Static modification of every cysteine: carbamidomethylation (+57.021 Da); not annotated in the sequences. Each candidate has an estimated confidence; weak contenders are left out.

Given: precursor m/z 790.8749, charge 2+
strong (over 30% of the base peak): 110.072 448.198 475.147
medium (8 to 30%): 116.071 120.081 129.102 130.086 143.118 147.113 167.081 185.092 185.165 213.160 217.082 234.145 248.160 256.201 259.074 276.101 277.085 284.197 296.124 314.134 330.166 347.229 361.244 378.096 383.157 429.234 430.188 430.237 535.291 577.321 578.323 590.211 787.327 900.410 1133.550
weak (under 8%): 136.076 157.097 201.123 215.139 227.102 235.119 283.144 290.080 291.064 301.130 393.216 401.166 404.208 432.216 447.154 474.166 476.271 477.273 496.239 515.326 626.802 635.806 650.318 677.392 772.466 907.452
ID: FYHPEKEDGMLSK
Conf.: confident, 99%
Mods: none; Formula: C71H105N17O22S; Calculated mass: 1579.7341 Da; Mass error: +0.7 ppm; Bonds covered: 8 of 12; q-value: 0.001; From protein: Complement C3 (C3, A0A9L0RG95); Protein positions: 1565-1577; Precursor neutral mass: 1579.735 Da; Order not shown by the fragments: F1-Y2, P4-E5, K6-E7, G9-M10
Interpreted peaks:
* 147.113 = y1+
* 234.145 = y2+
* 347.229 = y3+
* 535.291 = y5+
* 650.318 = y6+
* 907.452 = y8+
* 1133.550 = y10+
* 635.806 = y11++
* 448.198 = b3+
* 129.102 = y1-H2O+
* 130.086 = y1-NH3+
* 626.802 = y11-H2O++
* 430.188 = b3-H2O+
* 283.144 = a2+
* 110.072 = Imm-H
* 120.081 = Imm-F
* 136.076 = Imm-Y

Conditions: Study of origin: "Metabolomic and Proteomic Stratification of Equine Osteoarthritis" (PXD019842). The sample derives from Equus caballus. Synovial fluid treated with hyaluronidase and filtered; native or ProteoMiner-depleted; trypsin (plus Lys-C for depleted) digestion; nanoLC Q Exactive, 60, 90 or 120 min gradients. Sample conditions: material: synovial fluid; extract: native (no depletion). The proteins underwent trypsin digestion. Instrument for these spectra: Q Exactive.